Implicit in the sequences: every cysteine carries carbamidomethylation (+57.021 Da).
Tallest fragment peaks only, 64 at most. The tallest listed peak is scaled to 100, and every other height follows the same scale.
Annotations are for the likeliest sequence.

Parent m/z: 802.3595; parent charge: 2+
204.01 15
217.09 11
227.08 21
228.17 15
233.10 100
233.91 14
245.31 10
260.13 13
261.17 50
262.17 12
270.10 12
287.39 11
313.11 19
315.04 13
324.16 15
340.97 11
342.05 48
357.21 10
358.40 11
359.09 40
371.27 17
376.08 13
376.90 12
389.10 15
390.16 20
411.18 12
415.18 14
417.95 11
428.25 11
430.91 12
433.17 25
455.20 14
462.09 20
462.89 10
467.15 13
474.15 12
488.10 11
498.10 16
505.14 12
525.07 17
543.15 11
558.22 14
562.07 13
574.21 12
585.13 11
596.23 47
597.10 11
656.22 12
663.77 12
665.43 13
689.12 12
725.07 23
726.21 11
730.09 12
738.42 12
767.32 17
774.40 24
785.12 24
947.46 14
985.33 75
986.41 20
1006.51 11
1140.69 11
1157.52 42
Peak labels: 204.01 y2 +GK; 433.17 y4 +ND; 596.23 y5 +Y; 985.33 y8 +PYE; 1157.52 y10 +GD; 261.17 b2 +FI; 415.18 y4-H2O; 233.10 a2; 597.10 y5 isotope; 986.41 y8 isotope
Peptide candidates:
1. FIWGDPYEYNDGK: very high
Monoisotopic mass: 1602.6991 Da
Error: +3.3 ppm
Share of listed intensity explained: 33%
Bond coverage: 6 of 12
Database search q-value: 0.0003
Order taken from the database: F1-I2, G4-D5, P6-E8, N10-D11, G12-K13

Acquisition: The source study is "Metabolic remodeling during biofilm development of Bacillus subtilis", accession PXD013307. The sample analysed here came from Bacillus subtilis subsp. subtilis NCIB 3610 = ATCC 6051 = DSM 10. Sample details: strain: NCIB 3610; material: pellicle biofilm cells; time: 28 h. The sample was digested using trypsin. MS/MS fragmentation: HCD. Low-resolution MS/MS; allow 0.5 m/z on fragment masses.